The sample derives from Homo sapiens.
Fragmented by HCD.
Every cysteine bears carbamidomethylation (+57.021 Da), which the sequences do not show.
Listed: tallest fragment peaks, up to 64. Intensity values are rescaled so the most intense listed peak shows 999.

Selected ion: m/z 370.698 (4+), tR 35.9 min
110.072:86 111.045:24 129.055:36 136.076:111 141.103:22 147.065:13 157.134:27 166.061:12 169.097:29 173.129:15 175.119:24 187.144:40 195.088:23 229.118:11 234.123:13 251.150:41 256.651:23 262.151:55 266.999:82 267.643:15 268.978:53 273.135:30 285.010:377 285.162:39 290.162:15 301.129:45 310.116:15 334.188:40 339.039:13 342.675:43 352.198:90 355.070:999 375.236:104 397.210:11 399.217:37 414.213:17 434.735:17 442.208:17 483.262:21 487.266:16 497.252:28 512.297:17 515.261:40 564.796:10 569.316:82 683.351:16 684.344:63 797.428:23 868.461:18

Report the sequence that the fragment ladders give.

The precursor at m/z 370.698 with charge 4+ has a neutral mass of 1478.763 Da.

y-ion ladder, read starting at the C-terminus, from H2O plus a proton (19.018):
y1 175.119: +156.101 = R
y2 262.151: +87.032 = S
y3 375.236: +113.085 = L/I
y4 512.297: +137.061 = H
y5 569.316: +57.019 = G
y6 684.344: +115.028 = D
y7 797.428: +113.084 = L/I
y8 868.461: +71.033 = A
From the last y ion to the intact peptide (MH+): 611.31 = residues not identified by this step

b fragments, read from the N-terminus, starting with one proton (1.007):
b? 352.198: +351.191 = residues not identified by this step
b? 515.261: +163.063 = Y
b? 683.351: +168.090 = a gap that could be A + P

Given the precursor mass, the b ion at 515.261 and the y ion at 868.461 break bonds that are 97.06 apart: P

These steps get as far as [gap 351.191]YPALDGHLSR, leaving the gaps open. Leu and Ile weigh the same, so both are written L.

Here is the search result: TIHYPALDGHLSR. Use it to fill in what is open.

351.191 Da is TIH, whose residues add up to 351.191.
Whole peptide: calculated 1478.763 Da, measured 1478.763.

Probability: 0.99
Assignments:
imm. H	110.072
imm. Y	136.076
y1	175.119
a2	187.144
y4 2+	256.651
y2	262.151
y5 2+	285.162
y8 3+	290.162
internal-DGH	310.116
b3-H2O	334.188
y6 2+	342.675
b3	352.198
y3	375.236
internal-PALD	397.210
y7 2+	399.217
internal-IHY	414.213
y8 2+	434.735
y9 2+	483.262
a4	487.266
b4-H2O	497.252
y4	512.297
b4	515.261
y10 2+	564.796
y5	569.316
b6	683.351
y6	684.344
y7	797.428
y8	868.461